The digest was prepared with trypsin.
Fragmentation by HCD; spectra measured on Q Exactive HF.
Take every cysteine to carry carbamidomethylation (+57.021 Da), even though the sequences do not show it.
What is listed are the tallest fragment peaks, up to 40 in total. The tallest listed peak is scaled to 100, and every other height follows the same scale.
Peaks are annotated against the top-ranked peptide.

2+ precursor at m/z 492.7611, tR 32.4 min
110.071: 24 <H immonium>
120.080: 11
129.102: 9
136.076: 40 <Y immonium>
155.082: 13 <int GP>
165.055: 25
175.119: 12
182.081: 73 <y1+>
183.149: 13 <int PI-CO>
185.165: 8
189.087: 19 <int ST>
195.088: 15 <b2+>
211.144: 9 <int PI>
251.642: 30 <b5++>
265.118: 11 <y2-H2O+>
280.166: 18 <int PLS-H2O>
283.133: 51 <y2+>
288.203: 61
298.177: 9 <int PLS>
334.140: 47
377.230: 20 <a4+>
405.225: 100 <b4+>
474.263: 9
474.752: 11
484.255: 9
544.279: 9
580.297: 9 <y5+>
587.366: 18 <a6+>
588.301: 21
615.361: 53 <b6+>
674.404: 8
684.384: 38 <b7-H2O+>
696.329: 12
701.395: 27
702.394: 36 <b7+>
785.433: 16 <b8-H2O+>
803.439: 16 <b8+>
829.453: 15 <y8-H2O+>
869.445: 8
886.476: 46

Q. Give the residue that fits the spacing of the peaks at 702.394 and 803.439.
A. The step is 101.045; threonine (T) has residue mass 101.048 and matches it.

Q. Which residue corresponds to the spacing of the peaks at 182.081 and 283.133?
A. Gap 101.052: threonine (T), residue mass 101.048.

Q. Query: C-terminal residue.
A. Tyrosine, i.e. Y.

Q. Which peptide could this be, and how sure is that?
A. HGPIPLSTY
Certainty: high, 99%

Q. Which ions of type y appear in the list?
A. y1, y2 and y5.